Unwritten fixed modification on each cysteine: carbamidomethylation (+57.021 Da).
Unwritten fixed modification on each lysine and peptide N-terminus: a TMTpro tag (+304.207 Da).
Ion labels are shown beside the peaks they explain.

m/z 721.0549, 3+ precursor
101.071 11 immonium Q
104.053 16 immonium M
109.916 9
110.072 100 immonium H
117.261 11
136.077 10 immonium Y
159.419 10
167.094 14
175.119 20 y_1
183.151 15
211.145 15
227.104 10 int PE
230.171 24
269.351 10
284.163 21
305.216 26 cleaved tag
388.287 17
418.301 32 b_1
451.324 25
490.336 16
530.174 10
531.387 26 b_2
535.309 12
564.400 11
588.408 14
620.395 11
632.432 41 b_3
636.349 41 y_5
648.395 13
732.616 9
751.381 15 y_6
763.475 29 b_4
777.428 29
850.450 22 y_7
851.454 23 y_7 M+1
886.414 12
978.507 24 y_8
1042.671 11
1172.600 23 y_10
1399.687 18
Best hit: ILTMPEGHQVDLQGYR
ID confidence: 99%
Modified residues: only the fixed ones
Elemental formula: C89[13C]7H154N24[15N]2O28S
Calculated mass: 2160.1322 Da
Precursor error: +4.9 ppm
Share of listed intensity explained: 58%
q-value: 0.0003

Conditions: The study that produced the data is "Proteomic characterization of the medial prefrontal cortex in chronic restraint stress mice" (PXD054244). Taxonomy: Mus musculus. Medial prefrontal cortex lysed in SDS buffer with protease inhibitors, reduced with DTT, alkylated with iodoacetamide, acetone precipitated, digested, TMT labelled; LC-MS/MS on Orbitrap Fusion Lumos. Sample details: material: medial prefrontal cortex. Digestion was done with trypsin. Instrument used: Orbitrap Fusion Lumos.